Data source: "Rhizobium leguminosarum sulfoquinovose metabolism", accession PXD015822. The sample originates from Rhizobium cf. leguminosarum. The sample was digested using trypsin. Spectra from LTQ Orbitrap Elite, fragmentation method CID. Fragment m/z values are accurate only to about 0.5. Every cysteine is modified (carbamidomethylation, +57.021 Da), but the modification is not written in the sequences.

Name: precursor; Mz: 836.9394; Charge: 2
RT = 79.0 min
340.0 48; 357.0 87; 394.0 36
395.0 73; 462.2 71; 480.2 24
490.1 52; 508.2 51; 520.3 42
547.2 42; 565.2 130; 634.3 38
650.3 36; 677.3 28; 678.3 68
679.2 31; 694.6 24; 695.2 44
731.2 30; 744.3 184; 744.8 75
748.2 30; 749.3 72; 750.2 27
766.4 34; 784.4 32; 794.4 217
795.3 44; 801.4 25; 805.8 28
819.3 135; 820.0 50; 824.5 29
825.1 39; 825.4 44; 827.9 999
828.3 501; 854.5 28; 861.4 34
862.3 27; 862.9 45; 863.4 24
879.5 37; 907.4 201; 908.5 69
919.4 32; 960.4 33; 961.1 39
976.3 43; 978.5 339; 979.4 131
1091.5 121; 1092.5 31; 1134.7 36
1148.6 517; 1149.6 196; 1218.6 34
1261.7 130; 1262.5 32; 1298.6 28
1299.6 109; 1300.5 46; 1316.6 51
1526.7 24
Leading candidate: QGPELGLALCNYPLK (confidence 0.99)
PTMs: only the fixed ones; Calculated monoisotopic mass: 1671.8654 Da; Mass error: -0.7 ppm; Share of listed intensity explained: 70%; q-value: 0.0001; Stretches of unproven order: Q1-G2, P3-E4, P13-L14
Annotated peaks: 357.0 = y3; 520.3 = y4; 634.3 = y5; 794.4 = y6; 907.4 = y7; 978.5 = y8; 1091.5 = y9; 1148.6 = y10; 1261.7 = y11; 744.3 = y13 2+; 695.2 = b7; 766.4 = b8; 879.5 = b9; 1316.6 = b12; 1526.7 = b14; 960.4 = y8-H2O; 508.2 = b5-NH3; 565.2 = b6-NH3; 677.3 = b7-H2O; 678.3 = b7-NH3; 749.3 = b8-NH3; 1298.6 = b12-H2O; 1299.6 = b12-NH3; 827.9 = p-H2O 2+; 679.2 = b7-NH3 13C; 750.2 = b8-NH3 13C; 795.3 = y6 13C; 908.5 = y7 13C; 979.4 = y8 13C; 1092.5 = y9 13C; 1149.6 = y10 13C; 1262.5 = y11 13C; 1300.5 = b12-NH3 13C